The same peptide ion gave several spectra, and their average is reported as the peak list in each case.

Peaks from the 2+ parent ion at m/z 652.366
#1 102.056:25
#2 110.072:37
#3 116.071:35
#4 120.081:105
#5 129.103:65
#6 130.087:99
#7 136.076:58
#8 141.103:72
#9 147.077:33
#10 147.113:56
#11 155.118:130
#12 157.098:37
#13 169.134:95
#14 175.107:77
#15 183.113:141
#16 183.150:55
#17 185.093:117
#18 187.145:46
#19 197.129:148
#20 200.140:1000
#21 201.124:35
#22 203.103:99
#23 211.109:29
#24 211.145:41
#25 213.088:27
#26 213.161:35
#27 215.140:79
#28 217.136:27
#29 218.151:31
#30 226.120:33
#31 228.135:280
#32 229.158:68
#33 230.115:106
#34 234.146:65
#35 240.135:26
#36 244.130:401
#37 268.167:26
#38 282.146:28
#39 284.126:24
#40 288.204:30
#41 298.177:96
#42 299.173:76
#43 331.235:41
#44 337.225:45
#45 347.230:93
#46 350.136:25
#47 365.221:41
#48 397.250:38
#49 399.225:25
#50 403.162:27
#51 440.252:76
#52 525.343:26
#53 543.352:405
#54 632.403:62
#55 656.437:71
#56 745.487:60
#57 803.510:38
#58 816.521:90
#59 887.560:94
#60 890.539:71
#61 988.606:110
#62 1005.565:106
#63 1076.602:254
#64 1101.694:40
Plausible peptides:
* NIADSFLPVLSK: 0.99
Intensity explained: 59%; Cleavages seen: 9 of 11
Fragment assignments:
200.140	a(2)
543.352	y(5)
228.135	b(2)
1076.602	y(10)
197.129	int(PV)
183.113	int(LS-H2O)
1005.565	y(9)
120.081	F immonium
130.087	y(1)-NH3
169.134	int(PV-CO)
347.230	y(3)
299.173	b(3)
890.539	y(8)
656.437	y(6)
129.103	y(1)-H2O
234.146	y(2)
147.113	y(1)
183.150	int(LP-CO)
211.145	int(LP)
803.510	y(7)
397.250	int(PVLS)
213.161	int(VL)
201.124	int(LS)
211.109	b(2)-NH3
282.146	b(3)-NH3
525.343	y(5)-H2O
350.136	int(DSF)

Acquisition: Sample species: Escherichia coli. Fragmentation was done with HCD.